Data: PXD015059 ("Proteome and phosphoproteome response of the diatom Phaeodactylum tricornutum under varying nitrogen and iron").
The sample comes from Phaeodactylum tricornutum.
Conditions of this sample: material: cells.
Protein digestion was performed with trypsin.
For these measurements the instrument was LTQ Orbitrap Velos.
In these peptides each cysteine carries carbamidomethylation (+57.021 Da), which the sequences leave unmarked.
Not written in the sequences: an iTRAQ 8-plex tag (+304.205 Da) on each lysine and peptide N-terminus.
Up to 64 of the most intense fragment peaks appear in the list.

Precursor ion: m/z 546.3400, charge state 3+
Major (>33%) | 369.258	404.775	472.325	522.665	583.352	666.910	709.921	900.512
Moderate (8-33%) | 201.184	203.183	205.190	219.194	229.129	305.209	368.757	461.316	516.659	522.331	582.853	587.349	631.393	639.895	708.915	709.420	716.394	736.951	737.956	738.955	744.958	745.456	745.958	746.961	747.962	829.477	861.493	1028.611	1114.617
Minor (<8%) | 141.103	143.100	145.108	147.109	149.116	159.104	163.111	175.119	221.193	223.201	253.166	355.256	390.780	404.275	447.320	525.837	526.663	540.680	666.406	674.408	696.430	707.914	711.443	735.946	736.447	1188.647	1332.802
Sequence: KALEDLLRA (99%)
Modifications: only the fixed ones; Formula: C59[13C]14H129N19[15N]2O20; Error: -9.2 ppm; Matched intensity: 38%; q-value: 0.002; Protein match: Beta-adaptin appendage C-terminal subdomain domain-containing protein (PtAP1/2beta, B7S4C6); Position in protein: 882-890; Neutral mass: 1635.998 Da
Fragment assignments:
229.129  y2-NH3
305.209  tag ion
369.258  b1^2
404.775  b2^2
461.316  b3^2
472.325  y4
525.837  b4^2
540.680  precursor-NH3^3
583.352  b5^2
587.349  y5
631.393  b6-NH3^2
639.895  b6^2
696.430  b7^2
716.394  y6
829.477  y7
900.512  y8